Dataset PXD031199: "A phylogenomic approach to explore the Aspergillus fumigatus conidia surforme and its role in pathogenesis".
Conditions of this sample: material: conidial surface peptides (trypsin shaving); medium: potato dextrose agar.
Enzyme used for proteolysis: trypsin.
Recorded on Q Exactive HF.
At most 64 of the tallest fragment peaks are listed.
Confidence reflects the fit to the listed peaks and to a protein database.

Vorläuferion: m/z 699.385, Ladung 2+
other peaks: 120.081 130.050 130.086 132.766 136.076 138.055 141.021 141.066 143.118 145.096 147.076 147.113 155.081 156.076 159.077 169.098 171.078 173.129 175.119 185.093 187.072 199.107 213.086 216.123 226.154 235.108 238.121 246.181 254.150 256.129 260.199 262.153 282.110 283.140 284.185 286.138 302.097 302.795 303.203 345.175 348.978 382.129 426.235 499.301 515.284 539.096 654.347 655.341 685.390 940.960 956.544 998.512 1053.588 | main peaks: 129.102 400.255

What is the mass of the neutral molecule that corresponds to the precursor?
Using (m/z − 1.00728) × 2, the mass is 1396.755 Da.

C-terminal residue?
Lysine [K].

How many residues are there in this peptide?
It contains 14 residues.

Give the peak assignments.
147.113 is y1 | 246.181 is y2 | 303.203 is y3 | 400.255 is y4 | 515.284 is y5 | 685.390 is y7 | 956.544 is y10 | 1053.588 is y11 | 345.175 is b3 | 998.512 is b10 | 129.102 is y1-H2O | 130.086 is y1-NH3 | 238.121 is internal-PSA-H2O | 254.150 is internal-PGV | 256.129 is internal-PSA | 286.138 is internal-GID | 426.235 is internal-PSALG

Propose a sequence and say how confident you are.
KTDPSALGIDPGVK [near certain]

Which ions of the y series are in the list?
y1, y2, y3, y4, y5, y7, y10 and y11.

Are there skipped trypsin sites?
After K1; 1 in total.

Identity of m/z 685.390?
The ion y7 accounts for m/z 685.390: the last 7 residues (GIDPGVK), charge 1+.

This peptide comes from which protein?
Carboxypeptidase Y homolog A (cpyA, Q5VJG9, Aspergillus fumigatus), residues 125 to 138; it is shared, with other genes numbering 4.